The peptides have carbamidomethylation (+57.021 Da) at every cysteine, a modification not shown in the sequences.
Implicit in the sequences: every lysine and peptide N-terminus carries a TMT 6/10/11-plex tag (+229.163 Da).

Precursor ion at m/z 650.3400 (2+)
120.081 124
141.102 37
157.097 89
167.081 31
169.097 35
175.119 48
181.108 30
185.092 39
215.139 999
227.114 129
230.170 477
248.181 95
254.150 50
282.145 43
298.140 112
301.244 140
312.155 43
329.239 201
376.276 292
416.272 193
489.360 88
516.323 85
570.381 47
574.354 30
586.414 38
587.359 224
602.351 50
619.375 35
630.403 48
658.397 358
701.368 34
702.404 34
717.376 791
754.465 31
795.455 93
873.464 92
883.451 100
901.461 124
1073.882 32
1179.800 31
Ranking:
* VSWDPSPSPV | near certain
Theoretical neutral mass: 1298.6710 Da | Mass error: -4.2 ppm | Explained intensity: 61% | Bond coverage: 6 of 9 | From protein: Collagen alpha-1(XII) chain (COL12A1, Q99715) | Organism: Homo sapiens | Peptide ends: one end was not made by the enzyme | Order not shown by the fragments: P5-S6, P7-S8, P9-V10
Labelled peaks: 215.139 -> y_2; 717.376 -> b_4; 230.170 -> whole tag; 329.239 -> b_1; 416.272 -> b_2; 301.244 -> a_1; 901.461 -> b_6; 883.451 -> b_6-H2O; 873.464 -> a_6; 157.097 -> internal PS-CO; 602.351 -> b_3; 282.145 -> internal PSP; 185.092 -> internal PS; 167.081 -> internal PS-H2O; 574.354 -> a_3

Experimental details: This one is from Homo sapiens. The sample: material: lung tissue; clinical group: never-smoker lung adenocarcinoma without EGFR or ALK alteration; extract: tryptic peptides, high-pH reversed-phase fraction, global proteome; fraction: 12. Proteolysis was carried out with trypsin. For these measurements the instrument was Q Exactive and fragmentation was done by HCD.